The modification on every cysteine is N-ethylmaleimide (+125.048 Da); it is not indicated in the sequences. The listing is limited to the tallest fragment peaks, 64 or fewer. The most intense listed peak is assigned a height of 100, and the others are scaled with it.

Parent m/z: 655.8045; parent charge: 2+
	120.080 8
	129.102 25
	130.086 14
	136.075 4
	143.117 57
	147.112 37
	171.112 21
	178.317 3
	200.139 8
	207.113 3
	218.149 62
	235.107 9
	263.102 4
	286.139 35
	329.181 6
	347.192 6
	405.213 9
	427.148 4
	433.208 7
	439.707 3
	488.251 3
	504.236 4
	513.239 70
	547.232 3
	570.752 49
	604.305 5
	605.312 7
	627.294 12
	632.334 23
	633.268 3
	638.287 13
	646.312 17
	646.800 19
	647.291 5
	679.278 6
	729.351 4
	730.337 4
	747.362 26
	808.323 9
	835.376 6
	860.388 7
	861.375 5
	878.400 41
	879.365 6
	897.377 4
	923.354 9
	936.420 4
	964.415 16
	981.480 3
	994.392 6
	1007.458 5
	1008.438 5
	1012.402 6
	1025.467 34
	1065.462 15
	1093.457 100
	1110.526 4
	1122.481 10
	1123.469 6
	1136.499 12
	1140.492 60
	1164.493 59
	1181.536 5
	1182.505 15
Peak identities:
Imm-F	120.080
y(1)-H2O	129.102
y(1)-NH3	130.086
a(2)	143.117
y(1)	147.112
b(2)	171.112
y(2)-H2O	200.139
y(2)	218.149
internal DF-CO	235.107
internal DF	263.102
b(3)	286.139
y(3)-H2O	329.181
y(3)	347.192
a(4)	405.213
b(4)	433.208
y(7)(2+)	439.707
y(8)-H2O(2+)	504.236
y(8)(2+)	513.239
b(9)(2+)	547.232
y(9)(2+)	570.752
y(10)(2+)	627.294
y(5)	632.334
prec-H2O(2+)	646.800
prec-NH3(2+)	647.291
b(6)	679.278
y(6)-H2O	729.351
y(6)-NH3	730.337
y(6)	747.362
b(7)	835.376
y(7)-H2O	860.388
y(7)-NH3	861.375
y(7)	878.400
a(8)	936.420
b(8)	964.415
y(8)-H2O	1007.458
y(8)-NH3	1008.438
y(8)	1025.467
a(9)	1065.462
b(9)	1093.457
y(9)-H2O	1122.481
y(9)-NH3	1123.469
a(10)	1136.499
y(9)	1140.492
b(10)	1164.493
Candidate: GLDFMDREEAK 0.99
Mods: none
Error: -2.1 ppm
Neutral mass: 1309.594 Da
Residues whose order the peaks leave open: none

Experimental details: Species listed for the study: Yarrowia lipolytica and Rhodotorula toruloides. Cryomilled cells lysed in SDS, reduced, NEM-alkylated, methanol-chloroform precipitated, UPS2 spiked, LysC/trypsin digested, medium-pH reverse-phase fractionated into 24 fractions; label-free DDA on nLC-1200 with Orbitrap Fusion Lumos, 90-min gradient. Recorded for this sample: strain: IFO0880; material: cells; method: label-free data-dependent acquisition, Orbitrap Fusion Lumos. Proteolytic enzyme: trypsin. Fragmentation: HCD.